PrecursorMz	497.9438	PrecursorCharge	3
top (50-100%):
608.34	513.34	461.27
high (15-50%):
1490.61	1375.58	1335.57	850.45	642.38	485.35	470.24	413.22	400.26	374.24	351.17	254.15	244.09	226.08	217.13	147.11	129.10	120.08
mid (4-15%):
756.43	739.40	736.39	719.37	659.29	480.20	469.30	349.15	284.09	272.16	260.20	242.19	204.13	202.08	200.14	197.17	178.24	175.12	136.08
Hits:
- KLSALENQFSNIK (high, 99%)
Modifications: none
Elemental formula: C66H110N18O21
Error: +0.2 ppm
Matched intensity: 65%
Backbone bonds with an ion: 10 of 12
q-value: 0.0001
Protein: protein xylosyltransferase (LOC113495808, A0A7E5VQZ4)
Residues: 307-319
Taxon: Trichoplusia ni
Peak identities: 147.11 is y1, 260.20 is y2, 374.24 is y3, 461.27 is y4, 608.34 is y5, 850.45 is y7, 242.19 is b2, 400.26 is b4, 513.34 is b5, 642.38 is b6, 756.43 is b7, 129.10 is y1-H2O, 719.37 is y6-NH3, 739.40 is b7-NH3, 485.35 is a5, 202.08 is internal-SN, 226.08 is internal-EN-H2O, 244.09 is internal-EN, 349.15 is internal-FSN, 120.08 is immonium F

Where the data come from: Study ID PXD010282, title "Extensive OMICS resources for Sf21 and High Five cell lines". Species listed for the study: Spodoptera frugiperda and Trichoplusia ni. Sample conditions: strain: High Five; material: cells; extract: tryptic peptides, high pH reversed-phase prefractionated; method: MaxQuant Andromeda peak list, HCD FTMS. Protease: trypsin. Fragment m/z values are singly charged equivalents where a charge could be assigned, and as recorded otherwise.